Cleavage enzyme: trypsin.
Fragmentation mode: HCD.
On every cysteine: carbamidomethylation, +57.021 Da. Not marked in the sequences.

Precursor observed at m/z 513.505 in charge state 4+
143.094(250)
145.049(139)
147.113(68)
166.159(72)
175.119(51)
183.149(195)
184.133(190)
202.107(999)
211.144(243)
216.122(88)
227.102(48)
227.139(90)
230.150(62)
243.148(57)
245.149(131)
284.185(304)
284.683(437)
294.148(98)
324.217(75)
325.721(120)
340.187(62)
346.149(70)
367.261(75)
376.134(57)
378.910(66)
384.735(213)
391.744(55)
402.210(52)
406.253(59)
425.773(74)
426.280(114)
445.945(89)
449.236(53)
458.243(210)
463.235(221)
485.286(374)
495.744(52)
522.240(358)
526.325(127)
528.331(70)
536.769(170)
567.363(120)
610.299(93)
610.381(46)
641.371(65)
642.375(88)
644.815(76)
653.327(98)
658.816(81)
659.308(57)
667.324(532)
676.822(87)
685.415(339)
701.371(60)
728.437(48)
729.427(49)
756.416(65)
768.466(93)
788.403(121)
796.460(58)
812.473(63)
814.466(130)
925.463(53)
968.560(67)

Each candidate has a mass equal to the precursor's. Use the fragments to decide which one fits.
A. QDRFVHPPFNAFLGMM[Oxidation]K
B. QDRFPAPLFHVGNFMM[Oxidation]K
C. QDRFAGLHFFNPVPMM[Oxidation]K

Answer: C

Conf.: 0.85
Close rivals: QDRFAGLHFFNPVPM[Oxidation]MK (confidence 0.10)
Peak annotations (top candidate): 147.113 is y1, 230.150 is y2-CH4SO, 294.148 is y2, 376.134 is int(PMM[Oxidation]), 458.243 is y4-CH4SO, 463.235 is b8²⁺, 522.240 is y4, 536.769 is b9²⁺, 610.299 is b10²⁺, 658.816 is b11-NH3²⁺, 667.324 is b11²⁺, 788.403 is b7, 925.463 is b8